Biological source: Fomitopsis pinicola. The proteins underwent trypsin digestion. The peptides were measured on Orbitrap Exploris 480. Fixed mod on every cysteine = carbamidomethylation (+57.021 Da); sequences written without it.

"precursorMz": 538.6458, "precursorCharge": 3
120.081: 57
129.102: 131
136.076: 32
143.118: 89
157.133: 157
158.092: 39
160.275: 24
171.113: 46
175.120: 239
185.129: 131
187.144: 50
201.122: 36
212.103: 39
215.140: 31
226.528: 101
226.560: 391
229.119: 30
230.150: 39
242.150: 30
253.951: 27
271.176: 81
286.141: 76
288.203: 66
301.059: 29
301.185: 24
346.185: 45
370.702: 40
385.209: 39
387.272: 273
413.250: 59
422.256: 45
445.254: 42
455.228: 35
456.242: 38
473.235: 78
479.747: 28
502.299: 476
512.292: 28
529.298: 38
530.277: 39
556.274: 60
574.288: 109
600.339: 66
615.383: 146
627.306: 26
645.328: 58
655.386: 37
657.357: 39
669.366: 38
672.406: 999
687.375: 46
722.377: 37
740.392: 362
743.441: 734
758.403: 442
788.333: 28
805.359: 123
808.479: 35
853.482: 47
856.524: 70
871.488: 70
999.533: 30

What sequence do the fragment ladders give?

At charge 3+, a precursor m/z of 538.6458 gives a neutral mass of 1612.916 Da.

y fragments, read from the C-terminus, starting with one water and one proton (19.018):
y1 175.120: +156.102 = R
y2 288.203: +113.083 = L/I
y3 387.272: +99.069 = V
y4 502.299: +115.027 = D
y5 615.383: +113.084 = L/I
y6 672.406: +57.023 = G
y7 743.441: +71.035 = A
y8 856.524: +113.083 = L/I
Gap between the last y ion and the whole peptide (MH+): 757.40 = a stretch that the mass alone does not identify

b ladder, starting at 1.007 for a proton, read from the N-terminus:
b2 185.129: +184.122 = a gap (could be A + L/I, in either order)
b? 529.298: +344.169 = a stretch that the mass alone does not identify
b? 600.339: +71.041 = A
b? 657.357: +57.018 = G
b? 758.403: +101.046 = T
b? 871.488: +113.085 = L/I

Partial sequence: [gap 184.122][gap 344.169]AGTLAGLDVLR. I and L are not distinguished.

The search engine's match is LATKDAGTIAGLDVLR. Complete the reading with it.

The gap of 184.122 is LA, calculated 184.121.
The gap of 344.169 is TKD, calculated 344.170.
Whole peptide: calculated 1612.915 Da, measured 1612.916.

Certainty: 99%
Peak annotations: 143.118 -> GL-CO internal, 157.133 -> a2, 158.092 -> y1-NH3, 171.113 -> GL internal, 175.120 -> y1, 185.129 -> b2, 187.144 -> TI-CO internal, 201.122 -> LD-CO internal, 215.140 -> TI internal, 229.119 -> LD internal, 230.150 -> TK internal, 242.150 -> IAG internal, 271.176 -> y2-NH3, 286.141 -> GLD internal, 288.203 -> y2, 301.185 -> ATK internal, 370.702 -> b8-H2O++, 385.209 -> GLDV internal, 387.272 -> y3, 502.299 -> y4, 529.298 -> b5, 600.339 -> b6, 615.383 -> y5, 657.357 -> b7, 672.406 -> y6, 740.392 -> b8-H2O, 743.441 -> y7, 758.403 -> b8, 853.482 -> b9-H2O, 856.524 -> y8, 871.488 -> b9
Another precursor seems to contribute: IKFPNIVCAEVGNR (3+, m/z 539.62): 346.185 -> y3, 445.254 -> y4, 645.328 -> y6, 805.359 -> y7